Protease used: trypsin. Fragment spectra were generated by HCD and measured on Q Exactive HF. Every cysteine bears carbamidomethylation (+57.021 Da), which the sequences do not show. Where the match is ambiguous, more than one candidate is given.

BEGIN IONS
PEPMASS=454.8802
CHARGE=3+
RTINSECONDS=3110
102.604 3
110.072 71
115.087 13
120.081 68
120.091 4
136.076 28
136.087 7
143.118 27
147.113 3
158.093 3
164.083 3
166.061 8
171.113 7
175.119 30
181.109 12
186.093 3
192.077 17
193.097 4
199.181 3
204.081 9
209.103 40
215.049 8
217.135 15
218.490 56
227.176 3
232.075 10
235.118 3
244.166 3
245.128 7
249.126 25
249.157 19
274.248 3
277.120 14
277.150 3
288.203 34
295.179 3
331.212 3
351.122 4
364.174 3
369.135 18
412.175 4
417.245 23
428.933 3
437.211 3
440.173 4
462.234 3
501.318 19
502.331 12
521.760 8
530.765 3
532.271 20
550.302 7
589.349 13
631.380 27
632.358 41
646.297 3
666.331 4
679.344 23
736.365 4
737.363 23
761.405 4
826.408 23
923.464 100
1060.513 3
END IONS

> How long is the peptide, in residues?
11 residues long.

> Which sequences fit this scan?
  ACAHPFFDELR - 0.99

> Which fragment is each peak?
923.464 is y7; 110.072 is imm. H; 120.081 is imm. F; 209.103 is int AH; 288.203 is y2; 175.119 is y1; 826.408 is y6; 417.245 is y3; 679.344 is y5; 532.271 is y4; 369.135 is int CAH; 217.135 is int PF-CO; 181.109 is int AH-CO; 232.075 is b2; 204.081 is a2; 521.760 is y8-H2O 2+; 245.128 is int PF; 440.173 is b4; 412.175 is a4; 158.093 is y1-NH3; 462.234 is y7 2+; 530.765 is y8 2+; 235.118 is int HP; 1060.513 is y8; 646.297 is y10 2+